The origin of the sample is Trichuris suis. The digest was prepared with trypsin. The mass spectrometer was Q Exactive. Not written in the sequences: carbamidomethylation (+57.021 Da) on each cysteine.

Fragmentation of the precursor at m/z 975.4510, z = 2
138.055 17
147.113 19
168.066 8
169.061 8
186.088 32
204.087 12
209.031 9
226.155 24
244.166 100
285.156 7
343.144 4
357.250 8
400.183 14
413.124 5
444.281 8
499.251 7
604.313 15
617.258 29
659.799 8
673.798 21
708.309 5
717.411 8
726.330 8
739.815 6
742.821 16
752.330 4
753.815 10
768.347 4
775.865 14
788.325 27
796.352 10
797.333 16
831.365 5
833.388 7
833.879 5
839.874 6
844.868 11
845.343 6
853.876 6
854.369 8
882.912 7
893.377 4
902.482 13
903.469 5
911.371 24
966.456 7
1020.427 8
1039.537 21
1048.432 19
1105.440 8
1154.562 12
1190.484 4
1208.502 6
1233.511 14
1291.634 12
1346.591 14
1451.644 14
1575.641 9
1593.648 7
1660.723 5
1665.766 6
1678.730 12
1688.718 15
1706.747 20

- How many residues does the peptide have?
  It has 17 residues.

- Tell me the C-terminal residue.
  Lysine, K.

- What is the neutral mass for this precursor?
  Mass (neutral) 1948.887 Da, computed as (m/z − 1.00728) × 2.

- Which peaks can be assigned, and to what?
  m/z 147.113: y1 +K
m/z 244.166: y2 +P
m/z 357.250: y3 +L
m/z 444.281: y4 +S
m/z 604.313: y5 +C
m/z 902.482: y8 +GQI
m/z 1039.537: y9 +H
m/z 1154.562: y10 +D
m/z 1291.634: y11 +H
m/z 1451.644: y12 +C
m/z 726.330: y12++
m/z 775.865: y13++ +V
m/z 1665.766: y14 +D
m/z 833.388: y14++
m/z 882.912: y15++ +V
m/z 186.088: b2 +GQ
m/z 285.156: b3 +V
m/z 400.183: b4 +D
m/z 499.251: b5 +V
m/z 796.352: b7 +CH
m/z 911.371: b8 +D
m/z 1048.432: b9 +H
m/z 1105.440: b10 +G
m/z 1233.511: b11 +Q
m/z 617.258: b11++
m/z 1346.591: b12 +I
m/z 673.798: b12++
m/z 753.815: b13++ +C
m/z 1593.648: b14 +S
m/z 797.333: b14++
m/z 1706.747: b15 +L
m/z 853.876: b15++
m/z 226.155: y2-H2O
m/z 169.061: b2-NH3
m/z 1575.641: b14-H2O
m/z 788.325: b14-H2O++
m/z 1688.718: b15-H2O
m/z 844.868: b15-H2O++
m/z 768.347: a7
m/z 1020.427: a9
m/z 966.456: precursor-H2O++
m/z 413.124: int. CHD

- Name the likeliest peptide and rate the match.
  GQVDVCHDHGQICSLPK
Certainty: 99%